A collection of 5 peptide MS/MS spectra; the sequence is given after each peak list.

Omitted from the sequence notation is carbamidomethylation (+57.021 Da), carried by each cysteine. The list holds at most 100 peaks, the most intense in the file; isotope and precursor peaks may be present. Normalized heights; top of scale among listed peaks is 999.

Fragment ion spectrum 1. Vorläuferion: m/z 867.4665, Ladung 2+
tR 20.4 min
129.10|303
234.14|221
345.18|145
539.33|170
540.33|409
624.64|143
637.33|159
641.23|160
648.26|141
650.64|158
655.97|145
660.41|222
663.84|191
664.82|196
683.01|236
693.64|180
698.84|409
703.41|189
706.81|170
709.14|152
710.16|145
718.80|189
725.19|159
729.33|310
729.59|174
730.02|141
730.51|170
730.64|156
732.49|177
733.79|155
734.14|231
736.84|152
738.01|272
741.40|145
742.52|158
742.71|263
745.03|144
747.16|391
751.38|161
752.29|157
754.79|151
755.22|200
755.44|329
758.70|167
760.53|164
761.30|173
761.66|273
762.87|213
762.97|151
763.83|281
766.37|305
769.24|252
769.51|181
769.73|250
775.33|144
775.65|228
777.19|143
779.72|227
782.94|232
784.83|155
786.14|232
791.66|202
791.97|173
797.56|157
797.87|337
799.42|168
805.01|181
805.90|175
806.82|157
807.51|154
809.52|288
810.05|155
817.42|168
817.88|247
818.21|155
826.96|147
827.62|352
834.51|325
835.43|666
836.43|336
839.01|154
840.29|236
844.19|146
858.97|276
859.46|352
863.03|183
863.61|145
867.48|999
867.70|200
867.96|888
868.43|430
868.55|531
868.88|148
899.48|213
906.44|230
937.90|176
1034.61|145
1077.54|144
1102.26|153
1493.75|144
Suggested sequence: KLGTSGLNQPTFQQSK - 90%
Peak annotations:
y1-H2O 129.10
y2 234.14
y3-NH3 345.18
y5 637.33
y7-H2O 817.42
y7 835.43
y7 iso1 836.43
b9 899.48
y9 1077.54

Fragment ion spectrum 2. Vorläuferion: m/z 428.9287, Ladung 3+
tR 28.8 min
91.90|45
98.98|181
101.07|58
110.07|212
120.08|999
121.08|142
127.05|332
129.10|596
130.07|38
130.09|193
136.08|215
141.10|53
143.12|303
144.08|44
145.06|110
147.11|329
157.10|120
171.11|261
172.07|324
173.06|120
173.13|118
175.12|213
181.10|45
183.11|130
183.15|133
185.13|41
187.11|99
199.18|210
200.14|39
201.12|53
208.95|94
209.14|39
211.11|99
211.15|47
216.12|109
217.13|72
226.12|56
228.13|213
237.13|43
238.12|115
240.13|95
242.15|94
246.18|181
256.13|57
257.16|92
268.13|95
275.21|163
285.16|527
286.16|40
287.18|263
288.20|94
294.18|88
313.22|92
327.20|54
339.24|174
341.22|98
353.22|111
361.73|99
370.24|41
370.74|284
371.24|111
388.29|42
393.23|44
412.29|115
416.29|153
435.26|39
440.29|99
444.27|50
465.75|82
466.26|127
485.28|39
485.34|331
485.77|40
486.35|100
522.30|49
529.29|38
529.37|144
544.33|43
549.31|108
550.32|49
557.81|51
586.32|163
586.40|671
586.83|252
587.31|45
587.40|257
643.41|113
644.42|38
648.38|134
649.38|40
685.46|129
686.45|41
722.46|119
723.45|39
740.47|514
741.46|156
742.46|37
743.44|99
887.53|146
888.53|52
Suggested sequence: INGIFPGTPLKK - 99%
Peak annotations:
imm. F 120.08
imm. F iso1 121.08
y1-H2O 129.10
y1-NH3 130.09
y1 147.11
a2 200.14
b2-NH3 211.11
b2 228.13
PGT-H2O internal 238.12
PGT internal 256.13
a3 257.16
b3-NH3 268.13
y2 275.21
b3 285.16
PLK internal 339.24
y10^3+ 353.22
y7-H2O^2+ 361.73
y7^2+ 370.74
y7^2+ iso1 371.24
y3 388.29
y8-H2O^2+ 435.26
TPLK internal 440.29
y8^2+ 444.27
y4 485.34
y4 iso1 486.35
y5 586.40
y5 iso1 587.40
y6 643.41
y6 iso1 644.42
y7-H2O 722.46
y7 740.47
y8 887.53
y8 iso1 888.53

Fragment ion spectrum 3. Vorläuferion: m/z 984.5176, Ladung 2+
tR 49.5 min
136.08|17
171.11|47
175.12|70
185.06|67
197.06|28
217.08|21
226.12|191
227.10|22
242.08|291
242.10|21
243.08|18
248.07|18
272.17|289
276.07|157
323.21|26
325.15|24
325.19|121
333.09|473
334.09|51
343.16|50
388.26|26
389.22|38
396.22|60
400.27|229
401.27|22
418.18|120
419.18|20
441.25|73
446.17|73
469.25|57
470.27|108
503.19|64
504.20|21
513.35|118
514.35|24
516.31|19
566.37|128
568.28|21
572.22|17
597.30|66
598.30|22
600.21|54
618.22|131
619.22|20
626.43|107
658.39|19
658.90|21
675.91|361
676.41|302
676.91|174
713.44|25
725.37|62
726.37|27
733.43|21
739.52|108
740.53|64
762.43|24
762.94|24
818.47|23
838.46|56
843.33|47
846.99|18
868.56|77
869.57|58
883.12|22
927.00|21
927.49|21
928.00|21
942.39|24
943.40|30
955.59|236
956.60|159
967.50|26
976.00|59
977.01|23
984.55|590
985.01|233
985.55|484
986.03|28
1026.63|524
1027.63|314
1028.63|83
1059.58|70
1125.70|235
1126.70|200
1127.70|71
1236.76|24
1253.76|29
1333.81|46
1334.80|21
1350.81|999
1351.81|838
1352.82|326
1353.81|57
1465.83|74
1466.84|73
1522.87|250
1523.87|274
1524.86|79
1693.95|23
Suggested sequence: DCGLGDPQVASELLLKPR - 99%
Peak annotations:
GL internal 171.11
y1 175.12
SE internal 217.08
PQ internal 226.12
a2 248.07
y2 272.17
b2 276.07
PQV internal 325.19
b3 333.09
b3 iso1 334.09
GLGD internal 343.16
PQVA internal 396.22
y3 400.27
y3 iso1 401.27
a4 418.18
a4 iso1 419.18
b4 446.17
b5 503.19
b5 iso1 504.20
y4 513.35
y4 iso1 514.35
b6-H2O 600.21
b6 618.22
y5 626.43
y12^2+ 675.91
y12^2+ iso1 676.41
y12^2+ iso2 676.91
y13^2+ 733.43
y6 739.52
y6 iso1 740.53
y15^2+ 818.47
b8 843.33
y16^2+ 846.99
y7 868.56
y7 iso1 869.57
y17^2+ 927.00
b9 942.39
y8 955.59
y8 iso1 956.60
precursor-NH3^2+ 976.00
y9 1026.63
y9 iso1 1027.63
y9 iso2 1028.63
y10 1125.70
y10 iso1 1126.70
y10 iso2 1127.70
y11 1253.76
y12 1350.81
y12 iso1 1351.81
y12 iso2 1352.82
y13 1465.83
y13 iso1 1466.84
y14 1522.87
y14 iso1 1523.87
y14 iso2 1524.86

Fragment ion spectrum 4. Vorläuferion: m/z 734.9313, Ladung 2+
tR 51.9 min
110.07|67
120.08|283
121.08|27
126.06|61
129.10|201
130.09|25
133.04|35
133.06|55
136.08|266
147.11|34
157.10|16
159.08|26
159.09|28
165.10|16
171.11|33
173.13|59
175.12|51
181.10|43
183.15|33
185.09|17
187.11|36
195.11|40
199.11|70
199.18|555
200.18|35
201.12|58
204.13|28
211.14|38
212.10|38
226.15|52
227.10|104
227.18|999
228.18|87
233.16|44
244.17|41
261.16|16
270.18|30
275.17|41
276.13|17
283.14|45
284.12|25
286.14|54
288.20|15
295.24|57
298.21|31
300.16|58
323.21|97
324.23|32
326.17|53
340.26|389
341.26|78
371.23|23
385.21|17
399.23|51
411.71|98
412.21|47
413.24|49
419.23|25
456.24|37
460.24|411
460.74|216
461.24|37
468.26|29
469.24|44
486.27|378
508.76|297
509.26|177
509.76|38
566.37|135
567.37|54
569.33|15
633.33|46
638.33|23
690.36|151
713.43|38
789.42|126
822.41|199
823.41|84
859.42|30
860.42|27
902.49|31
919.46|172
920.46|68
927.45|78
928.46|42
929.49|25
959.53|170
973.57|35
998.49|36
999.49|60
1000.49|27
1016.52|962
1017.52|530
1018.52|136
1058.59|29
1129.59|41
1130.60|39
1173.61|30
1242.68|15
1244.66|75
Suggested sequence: LLLLPPPSASSAFR - 99%
Peak annotations:
imm. F 120.08
imm. F iso1 121.08
PS-CO internal 157.10
SA internal 159.08
y1 175.12
LP-CO internal 183.15
PS internal 185.09
PP internal 195.11
a2 199.18
a2 iso1 200.18
LP internal 211.14
b2 227.18
b2 iso1 228.18
LLP internal 324.23
b3 340.26
b3 iso1 341.26
y8^2+ 411.71
y8^2+ iso1 412.21
y9^2+ 460.24
y9^2+ iso1 460.74
y9^2+ iso2 461.24
y10^2+ 508.76
y10^2+ iso1 509.26
y10^2+ iso2 509.76
y6 638.33
y8 822.41
y8 iso1 823.41
y9 919.46
y9 iso1 920.46
y10-NH3 999.49
y10 1016.52
y10 iso1 1017.52
y10 iso2 1018.52
y11 1129.59
y11 iso1 1130.60
y12 1242.68

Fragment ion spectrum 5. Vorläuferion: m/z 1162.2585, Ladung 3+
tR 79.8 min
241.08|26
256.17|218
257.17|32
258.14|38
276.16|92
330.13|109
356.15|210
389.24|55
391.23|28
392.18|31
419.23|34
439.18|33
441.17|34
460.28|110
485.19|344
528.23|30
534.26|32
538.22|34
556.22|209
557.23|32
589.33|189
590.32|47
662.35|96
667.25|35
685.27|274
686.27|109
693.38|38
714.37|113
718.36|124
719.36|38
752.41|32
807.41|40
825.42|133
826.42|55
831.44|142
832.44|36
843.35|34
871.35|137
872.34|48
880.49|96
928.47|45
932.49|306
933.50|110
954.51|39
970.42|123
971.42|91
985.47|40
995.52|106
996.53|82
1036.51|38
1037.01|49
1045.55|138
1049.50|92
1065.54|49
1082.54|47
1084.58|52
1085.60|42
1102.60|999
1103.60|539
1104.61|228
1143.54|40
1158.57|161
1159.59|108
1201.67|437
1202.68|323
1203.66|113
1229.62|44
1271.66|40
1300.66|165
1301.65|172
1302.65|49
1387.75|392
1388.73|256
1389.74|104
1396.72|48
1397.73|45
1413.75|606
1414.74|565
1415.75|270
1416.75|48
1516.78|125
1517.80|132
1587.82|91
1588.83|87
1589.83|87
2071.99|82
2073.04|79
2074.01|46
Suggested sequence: AAIYDKYKEFAIPEEEAEWVGLTLEEAIEK - 99%
Peak annotations:
b3 256.17
b3 iso1 257.17
y2-H2O 258.14
y2 276.16
EEA internal 330.13
PEE internal 356.15
y3 389.24
a4 391.23
IYD internal 392.18
b4 419.23
y4 460.28
PEEE internal 485.19
b5 534.26
PEEEA internal 556.22
PEEEA internal iso1 557.23
b6 662.35
PEEEAE internal 685.27
PEEEAE internal iso1 686.27
y6 718.36
y6 iso1 719.36
b7-H2O 807.41
b7 825.42
b7 iso1 826.42
y7 831.44
y8 932.49
y8 iso1 933.50
y18^2+ 1036.51
y18^2+ iso1 1037.01
b18^2+ 1049.50
b9 1082.54
y10-H2O 1084.58
y10-H2O iso1 1085.60
y10 1102.60
y10 iso1 1103.60
y10 iso2 1104.61
y11 1201.67
y11 iso1 1202.68
b10 1229.62
b11 1300.66
y12 1387.75
b12-NH3 1396.72
b12-NH3 iso1 1397.73
b12 1413.75
y13 1516.78
y13 iso1 1517.80
y14 1587.82
y14 iso1 1588.83
y14 iso2 1589.83
y18 2071.99

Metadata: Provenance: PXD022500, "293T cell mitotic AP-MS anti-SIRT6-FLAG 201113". The analysed material came from Homo sapiens. The study asks how SIRT6 and the anaphase-promoting complex (APC/C) regulate each other during mitosis. HEK293T cells stably expressing FLAG-tagged SIRT6 or an empty vector were arrested in mitosis with paclitaxel, and anti-FLAG immunoprecipitates were analysed by affinity purification mass spectrometry to find SIRT6 interaction partners. Recorded for this sample: strain: HEK293T; material: cells; treatment: paclitaxel (mitotic arrest); time: mitosis; medium: DMEM with 10% fetal bovine serum; extract: anti-FLAG immunoprecipitation, in-gel digest. Enzyme used for proteolysis: trypsin. Spectra were recorded on Q Exactive HF using HCD fragmentation.